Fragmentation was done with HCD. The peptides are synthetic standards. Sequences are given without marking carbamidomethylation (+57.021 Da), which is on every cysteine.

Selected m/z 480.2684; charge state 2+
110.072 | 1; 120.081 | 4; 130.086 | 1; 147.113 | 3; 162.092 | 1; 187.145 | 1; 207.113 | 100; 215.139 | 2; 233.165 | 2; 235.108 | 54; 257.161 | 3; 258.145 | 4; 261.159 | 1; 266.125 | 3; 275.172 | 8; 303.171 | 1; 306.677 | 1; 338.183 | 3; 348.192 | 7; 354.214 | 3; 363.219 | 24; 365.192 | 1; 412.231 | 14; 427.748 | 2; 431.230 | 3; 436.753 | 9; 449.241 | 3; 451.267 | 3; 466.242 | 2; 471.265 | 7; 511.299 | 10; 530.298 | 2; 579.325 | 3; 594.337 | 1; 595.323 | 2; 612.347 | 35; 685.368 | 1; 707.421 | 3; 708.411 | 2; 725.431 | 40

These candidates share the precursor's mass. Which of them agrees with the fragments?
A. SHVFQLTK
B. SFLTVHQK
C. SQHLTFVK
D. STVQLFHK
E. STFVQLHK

SFLTVHQK, candidate B.

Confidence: 99%
Peaks accounted for:
- y1, 147.113
- y2, 275.172
- y3, 412.231
- y4, 511.299
- y5, 612.347
- y5²⁺, 306.677
- y6, 725.431
- y6²⁺, 363.219
- y7²⁺, 436.753
- b2, 235.108
- b3, 348.192
- b4, 449.241
- b6, 685.368
- y1-NH3, 130.086
- y2-H2O, 257.161
- y2-NH3, 258.145
- y5-H2O, 594.337
- y5-NH3, 595.323
- y6-H2O, 707.421
- y6-NH3, 708.411
- y6-H2O²⁺, 354.214
- y7-H2O²⁺, 427.748
- b4-H2O, 431.230
- b5-H2O, 530.298
- a2, 207.113
- parent-H2O²⁺, 471.265
- LT-CO internal, 187.145
- LT internal, 215.139
- FL-CO internal, 233.165
- FL internal, 261.159
- HQ internal, 266.125
- TVH internal, 338.183
- VHQ internal, 365.192
- LTVH internal, 451.267
- TVHQ internal, 466.242
- imm. H, 110.072
- imm. F, 120.081